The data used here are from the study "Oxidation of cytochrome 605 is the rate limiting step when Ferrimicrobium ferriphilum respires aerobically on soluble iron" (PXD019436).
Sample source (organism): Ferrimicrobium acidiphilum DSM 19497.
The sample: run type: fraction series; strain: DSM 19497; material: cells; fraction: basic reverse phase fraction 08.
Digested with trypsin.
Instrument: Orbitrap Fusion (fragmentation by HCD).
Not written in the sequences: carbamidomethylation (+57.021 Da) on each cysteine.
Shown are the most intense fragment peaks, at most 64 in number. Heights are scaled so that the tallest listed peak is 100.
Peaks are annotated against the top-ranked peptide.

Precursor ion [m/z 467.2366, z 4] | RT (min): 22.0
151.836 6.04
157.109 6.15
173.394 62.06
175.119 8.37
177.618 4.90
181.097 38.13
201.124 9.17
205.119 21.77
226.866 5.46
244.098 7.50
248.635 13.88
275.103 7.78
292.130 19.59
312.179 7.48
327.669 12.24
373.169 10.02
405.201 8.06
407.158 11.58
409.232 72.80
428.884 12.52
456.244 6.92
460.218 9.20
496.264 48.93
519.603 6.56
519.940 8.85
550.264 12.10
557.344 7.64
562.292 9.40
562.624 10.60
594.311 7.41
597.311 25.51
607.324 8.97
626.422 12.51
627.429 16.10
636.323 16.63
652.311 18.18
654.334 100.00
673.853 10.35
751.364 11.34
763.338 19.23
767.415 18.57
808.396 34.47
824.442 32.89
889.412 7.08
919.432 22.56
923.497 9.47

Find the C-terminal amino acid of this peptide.
Arginine (R).

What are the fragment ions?
- y1+ +R, 175.119
- y2+ +H, 312.179
- y3+ +P, 409.232
- y3++, 205.119
- y4+ +S, 496.264
- y4++, 248.635
- y5+ +T, 597.311
- y6+ +G, 654.334
- y6++, 327.669
- y7+ +L, 767.415
- y8+ +G, 824.442
- y9+ +V, 923.497
- y13++, 673.853
- b2+ +YQ, 292.130
- b3+ +D, 407.158
- b10++, 550.264
- y1-H2O+, 157.109
- y6-H2O+, 636.323
- b2-NH3+, 275.103

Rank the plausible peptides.
YQDIGHTQVGLGTSPHR - 99%

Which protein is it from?
Quercetin 2,3-dioxygenase (yhhW, A0A0D8FYC3), residues 158 to 174.

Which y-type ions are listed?
y1, y2, y3, y4, y5, y6, y7, y8, y9 and y13.